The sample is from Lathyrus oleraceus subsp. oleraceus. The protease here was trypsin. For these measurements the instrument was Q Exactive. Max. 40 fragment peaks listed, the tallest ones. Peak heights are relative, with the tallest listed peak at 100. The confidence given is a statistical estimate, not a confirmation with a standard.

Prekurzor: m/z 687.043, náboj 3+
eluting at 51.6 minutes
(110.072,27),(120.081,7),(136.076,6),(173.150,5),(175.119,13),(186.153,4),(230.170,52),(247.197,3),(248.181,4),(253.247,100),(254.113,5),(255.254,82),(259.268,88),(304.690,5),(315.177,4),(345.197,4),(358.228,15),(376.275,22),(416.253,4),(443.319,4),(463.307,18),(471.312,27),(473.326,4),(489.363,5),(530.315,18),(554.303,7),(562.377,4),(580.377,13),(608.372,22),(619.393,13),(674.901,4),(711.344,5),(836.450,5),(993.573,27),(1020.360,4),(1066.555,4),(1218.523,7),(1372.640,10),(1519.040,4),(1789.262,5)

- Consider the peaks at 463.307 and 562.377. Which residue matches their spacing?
  The residue matching the gap of 99.070 is valine (V), residue mass 99.068.

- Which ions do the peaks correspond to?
  376.275	y1 +K[+229.1629]
463.307	y2 +S
562.377	y3 +V
619.393	y4 +G
358.228	b2 +[+229.1629]-GA
471.312	b3 +L
608.372	b4 +H
304.690	b4(2+)
554.303	b9(2+)
443.319	a3
580.377	a4
110.072	imm H
230.170	tag ion

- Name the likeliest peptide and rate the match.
  [+229.1629]-GALHPSSLDM[+15.9949]WGVSK[+229.1629], probability 99%

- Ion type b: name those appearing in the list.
  b2, b3, b4 and b9.